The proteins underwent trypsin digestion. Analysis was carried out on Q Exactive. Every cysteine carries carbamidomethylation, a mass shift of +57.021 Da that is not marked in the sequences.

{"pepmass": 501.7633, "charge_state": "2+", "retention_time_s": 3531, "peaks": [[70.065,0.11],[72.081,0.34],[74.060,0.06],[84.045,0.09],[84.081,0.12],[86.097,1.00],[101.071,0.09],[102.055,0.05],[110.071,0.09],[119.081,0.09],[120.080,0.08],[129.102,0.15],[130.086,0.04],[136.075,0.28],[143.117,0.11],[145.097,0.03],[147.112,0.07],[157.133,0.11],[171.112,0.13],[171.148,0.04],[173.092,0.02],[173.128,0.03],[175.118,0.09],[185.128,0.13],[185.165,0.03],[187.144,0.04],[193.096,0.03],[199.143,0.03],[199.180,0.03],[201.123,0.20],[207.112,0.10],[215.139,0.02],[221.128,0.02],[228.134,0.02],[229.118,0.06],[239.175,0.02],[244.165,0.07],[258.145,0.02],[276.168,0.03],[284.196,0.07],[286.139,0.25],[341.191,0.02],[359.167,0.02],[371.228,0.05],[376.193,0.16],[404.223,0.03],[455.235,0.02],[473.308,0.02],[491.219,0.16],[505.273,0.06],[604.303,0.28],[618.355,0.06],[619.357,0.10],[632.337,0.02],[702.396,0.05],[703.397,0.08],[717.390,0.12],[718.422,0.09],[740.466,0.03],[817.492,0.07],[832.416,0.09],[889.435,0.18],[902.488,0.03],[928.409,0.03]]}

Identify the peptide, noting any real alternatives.
LGDIIDNSR
Match confidence: 99%

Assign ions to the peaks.
y1 at 175.118, y3 at 376.193, y4 at 491.219, y5 at 604.303, y6 at 717.390, y7 at 832.416, y8 at 889.435, b2 at 171.112, b3 at 286.139, y3-NH3 at 359.167, a2 at 143.117, a3 at 258.145, int DI-CO at 201.123, int DI at 229.118, imm(L/I) at 86.097
Another precursor seems to contribute: AIVVITATGR, 2+, precursor 500.81. Ions: b2 at 185.128, b3 at 284.196, y4 at 404.223, y5 at 505.273, y6 at 618.355